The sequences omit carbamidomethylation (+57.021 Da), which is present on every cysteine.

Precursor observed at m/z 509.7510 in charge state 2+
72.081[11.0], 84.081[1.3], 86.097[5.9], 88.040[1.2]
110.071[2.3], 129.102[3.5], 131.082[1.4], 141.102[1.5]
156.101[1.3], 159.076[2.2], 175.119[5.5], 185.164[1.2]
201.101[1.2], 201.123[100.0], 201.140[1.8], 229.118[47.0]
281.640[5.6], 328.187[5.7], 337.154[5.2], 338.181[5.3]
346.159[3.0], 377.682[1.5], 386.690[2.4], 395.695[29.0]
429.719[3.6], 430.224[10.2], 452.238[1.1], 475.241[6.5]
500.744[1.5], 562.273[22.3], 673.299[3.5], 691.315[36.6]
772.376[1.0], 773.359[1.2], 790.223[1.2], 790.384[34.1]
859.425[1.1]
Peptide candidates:
  DIVESHYR | 99%
Calculated mass: 1017.4880 Da
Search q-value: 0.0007
Protein match: Glutamine synthetase (PSYICH_LOCUS2371, A0A9P0G9M5)
Neutral mass: 1017.487 Da
Assignments:
72.081[11.0] <imm. V>, 84.081[1.3] <none>, 86.097[5.9] <imm. L/I>, 88.040[1.2] <a1>
110.071[2.3] <imm. H>, 129.102[3.5] <none>, 131.082[1.4] <none>, 141.102[1.5] <none>
156.101[1.3] <none>, 159.076[2.2] <none>, 175.119[5.5] <y1>, 185.164[1.2] <none>
201.101[1.2] <none>, 201.123[100.0] <a2>, 201.140[1.8] <none>, 229.118[47.0] <b2>
281.640[5.6] <y4++>, 328.187[5.7] <b3>, 337.154[5.2] <y5-H2O++>, 338.181[5.3] <y2>
346.159[3.0] <y5++>, 377.682[1.5] <none>, 386.690[2.4] <y6-H2O++>, 395.695[29.0] <y6++>
429.719[3.6] <none>, 430.224[10.2] <none>, 452.238[1.1] <y7++>, 475.241[6.5] <y3>
500.744[1.5] <prec-H2O++>, 562.273[22.3] <y4>, 673.299[3.5] <y5-H2O>, 691.315[36.6] <y5>
772.376[1.0] <y6-H2O>, 773.359[1.2] <y6-NH3>, 790.223[1.2] <none>, 790.384[34.1] <y6>
859.425[1.1] <none>

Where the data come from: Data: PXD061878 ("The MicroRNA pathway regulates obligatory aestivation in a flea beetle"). The sample was taken from Psylliodes chrysocephalus. The sample: material: whole body, adult females (pool of 4). For digestion, trypsin was used. Acquired on Q Exactive with HCD.